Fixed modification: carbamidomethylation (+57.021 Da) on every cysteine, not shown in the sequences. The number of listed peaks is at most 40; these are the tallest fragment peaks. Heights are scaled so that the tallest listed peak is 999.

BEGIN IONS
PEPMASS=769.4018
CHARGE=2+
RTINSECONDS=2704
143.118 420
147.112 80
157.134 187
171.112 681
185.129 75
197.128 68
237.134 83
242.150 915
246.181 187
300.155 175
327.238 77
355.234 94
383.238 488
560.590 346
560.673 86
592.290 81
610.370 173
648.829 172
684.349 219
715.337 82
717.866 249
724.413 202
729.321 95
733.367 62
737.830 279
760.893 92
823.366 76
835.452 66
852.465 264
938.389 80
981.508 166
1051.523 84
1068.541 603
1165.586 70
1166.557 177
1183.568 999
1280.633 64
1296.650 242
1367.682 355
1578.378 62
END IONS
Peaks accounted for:
- y10, 1183.568
- b3, 242.150
- b2, 171.112
- y9, 1068.541
- y3, 383.238
- a2, 143.118
- y12, 1367.682
- y7, 852.465
- y11, 1296.650
- y12^2, 684.349
- y6, 724.413
- internal AL-CO, 157.134
- y2, 246.181
- internal ALD, 300.155
- y5, 610.370
- y11^2, 648.829
- y8, 981.508
- b4, 355.234
- p-NH3^2, 760.893
- y9-NH3, 1051.523
- internal HV, 237.134
- y10^2, 592.290
- y1, 147.112
- a4, 327.238
- internal AL, 185.129
Putative IDs:
1. AVALDSEQNNIHVK | near certain, 99%
Modified residues: none
Formula: C65H108N20O23
Monoisotopic mass: 1536.7896 Da
Matched intensity: 79%
From protein: Transcription elongation factor SPT5 (SUPT5H, O00267)
Measured neutral mass: 1536.789 Da
Order not shown by the fragments: A1-V2, N10-I11

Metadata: The sample is from Homo sapiens. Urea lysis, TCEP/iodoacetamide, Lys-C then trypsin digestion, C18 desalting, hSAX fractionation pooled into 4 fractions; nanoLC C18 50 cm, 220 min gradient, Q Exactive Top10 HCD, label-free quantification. The sample: strain: NB4; material: cells; medium: RPMI-1640; method: label-free nanoLC-MS/MS, Q Exactive, Top10 HCD. Fragmentation type: HCD.